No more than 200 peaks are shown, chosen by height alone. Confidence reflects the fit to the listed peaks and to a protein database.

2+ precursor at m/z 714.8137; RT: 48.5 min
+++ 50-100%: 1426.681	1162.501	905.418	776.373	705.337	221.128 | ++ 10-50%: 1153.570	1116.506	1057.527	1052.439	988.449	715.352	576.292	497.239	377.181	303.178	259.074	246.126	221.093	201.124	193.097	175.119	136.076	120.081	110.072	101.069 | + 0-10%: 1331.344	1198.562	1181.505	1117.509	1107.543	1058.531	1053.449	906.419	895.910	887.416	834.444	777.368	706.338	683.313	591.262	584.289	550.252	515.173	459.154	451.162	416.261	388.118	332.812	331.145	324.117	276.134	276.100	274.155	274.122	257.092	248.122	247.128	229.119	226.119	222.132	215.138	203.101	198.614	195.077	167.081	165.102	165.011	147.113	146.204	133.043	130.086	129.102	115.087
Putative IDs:
- TFQM(ox)EAEC(cam)LQR, 0.99
Theoretical neutral mass: 1427.6173 Da
Precursor error: -3.1 ppm
Cleavages seen: 8 of 10
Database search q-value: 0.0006
Annotation: 175.12 = y1, 303.18 = y2, 416.26 = y3, 576.29 = y4, 705.34 = y5, 776.37 = y6, 905.42 = y7, 1052.44 = y8, 377.18 = b3, 988.45 = y8-CH4SO, 1116.51 = y9-CH4SO, 1162.50 = y9-H2O, 221.13 = a2, 246.13 = C(cam)L-CO internal, 274.12 = C(cam)L internal, 276.10 = QM(ox) internal, 276.13 = FQ internal, 101.07 = immonium Q, 120.08 = immonium F, 133.04 = immonium C(cam), 222.13 = a2 iso1, 247.13 = C(cam)L-CO internal iso1, 706.34 = y5 iso1, 906.42 = y7 iso1, 1053.45 = y8 iso1, 1117.51 = y9-CH4SO iso1

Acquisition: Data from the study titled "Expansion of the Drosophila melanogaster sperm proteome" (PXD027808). Sample source (organism): Drosophila melanogaster. The sample: strain: w1118; material: sperm from seminal vesicles; time: 7 days old; medium: cornmeal medium. Proteins were cut into peptides with trypsin. Instrument = Q Exactive.